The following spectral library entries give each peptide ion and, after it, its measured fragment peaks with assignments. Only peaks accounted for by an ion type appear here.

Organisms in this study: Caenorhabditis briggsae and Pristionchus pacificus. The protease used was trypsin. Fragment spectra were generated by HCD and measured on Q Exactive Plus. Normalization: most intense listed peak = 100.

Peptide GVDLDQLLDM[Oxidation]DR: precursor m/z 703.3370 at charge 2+
101.072:5 (imm. Q)
129.102:70 (a2)
157.097:49 (b2)
175.119:19 (y1)
201.124:27 (DL-CO internal)
229.118:19 (DL internal)
244.093:9 (DQ internal)
272.124:100 (b3)
290.145:8 (y2)
344.145:16 (DLD internal)
357.176:8 (LDQ internal)
357.214:15 (a4)
373.184:4 (y3-CH4SO)
385.210:10 (b4)
437.181:15 (y3)
444.718:4 (y7-H2O++)
470.260:3 (LDQL internal)
482.223:4 (b5-H2O)
488.211:9 (y4-CH4SO)
500.235:11 (b5)
552.209:47 (y4)
601.294:14 (y5-CH4SO)
610.281:4 (b6-H2O)
611.272:4 (b6-NH3)
628.295:7 (b6)
665.292:65 (y5)
714.378:10 (y6-CH4SO)
723.369:3 (b7-H2O)
724.358:3 (b7-NH3)
741.377:7 (b7)
778.377:42 (y6)
889.408:11 (y7-NH3)
906.436:23 (y7)
957.462:16 (y8-CH4SO)
1004.437:5 (y8-NH3)
1021.463:54 (y8)
1070.549:3 (y9-CH4SO)
1134.549:11 (y9)
1249.574:18 (y10)
Match confidence: 0.99

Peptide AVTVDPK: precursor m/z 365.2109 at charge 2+
70.066:20 (imm. P)
72.082:51 (imm. V)
74.061:6 (imm. T)
84.081:20 (imm. K-NH3)
101.108:2 (imm. K)
129.102:19 (y1-H2O)
130.086:5 (y1-NH3)
143.118:100 (a2)
147.113:13 (y1)
171.113:34 (b2)
173.129:5 (VT-CO internal)
201.123:7 (VT internal)
226.155:9 (y2-H2O)
244.166:93 (y2)
272.161:4 (b3)
298.140:2 (TVD-H2O internal)
316.150:8 (TVD internal)
359.191:6 (y3)
458.262:3 (y4)
468.247:6 (b5-H2O)
559.309:39 (y5)
658.382:2 (y6)
Match confidence: 0.99

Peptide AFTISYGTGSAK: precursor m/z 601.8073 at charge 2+
84.082:8 (imm. K-NH3)
86.097:28 (imm. L/I)
120.081:66 (imm. F)
129.102:12 (y1-H2O)
130.087:4 (y1-NH3)
136.076:6 (imm. Y)
147.113:13 (y1)
187.144:37 (TI-CO internal)
191.118:77 (a2)
197.129:4 (TI-H2O internal)
201.124:7 (y2-NH3)
215.139:16 (TI internal)
218.150:5 (y2)
219.113:50 (b2)
221.129:6 (FT-CO internal)
249.123:8 (FT internal)
302.149:30 (b3-H2O)
305.182:4 (y3)
320.161:40 (b3)
362.207:6 (y4)
415.234:11 (b4-H2O)
463.253:6 (y5)
483.748:18 (y10-H2O++)
520.274:26 (b5)
557.282:7 (y11-H2O++)
592.800:13 (parent-H2O++)
683.335:25 (b6)
752.361:7 (y8-H2O)
770.368:100 (y8)
883.452:27 (y9)
966.482:3 (y10-H2O)
984.500:43 (y10)
Match confidence: 0.99